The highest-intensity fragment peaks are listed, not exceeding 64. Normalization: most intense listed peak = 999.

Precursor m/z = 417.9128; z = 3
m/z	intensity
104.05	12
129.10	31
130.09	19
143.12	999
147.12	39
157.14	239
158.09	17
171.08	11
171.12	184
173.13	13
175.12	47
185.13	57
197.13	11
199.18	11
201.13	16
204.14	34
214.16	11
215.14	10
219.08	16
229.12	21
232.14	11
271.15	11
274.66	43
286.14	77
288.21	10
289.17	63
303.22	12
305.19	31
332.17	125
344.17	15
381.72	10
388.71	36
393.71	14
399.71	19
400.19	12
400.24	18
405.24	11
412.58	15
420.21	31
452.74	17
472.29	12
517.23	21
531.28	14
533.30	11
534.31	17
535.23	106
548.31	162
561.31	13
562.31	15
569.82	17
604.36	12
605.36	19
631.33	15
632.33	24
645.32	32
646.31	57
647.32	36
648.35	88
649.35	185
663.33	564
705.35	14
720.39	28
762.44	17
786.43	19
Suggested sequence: LSELHQQGLVK, 0.90
PTMs: none
Formula: C55H94N16O17
Calculated monoisotopic mass: 1250.6983 Da
Backbone bonds with an ion: 4 of 10
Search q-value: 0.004
Residues whose order the peaks leave open: E3-L4, H5-V10
Explained peaks:
mz,ion
147.12,y1 +K
405.24,y7(2+)
569.82,y10(2+) +SEL
201.13,b2 +LS
130.09,y1-NH3
561.31,y10-NH3(2+)
173.13,a2

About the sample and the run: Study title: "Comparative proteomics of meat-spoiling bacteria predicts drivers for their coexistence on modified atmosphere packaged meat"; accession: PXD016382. Conditions of this sample: material: bacterial cells; medium: meat simulation medium; time: exponential growth phase. The peptides come from proteins digested with trypsin. Tandem mass spectra were obtained on Q Exactive HF-X by means of HCD fragmentation.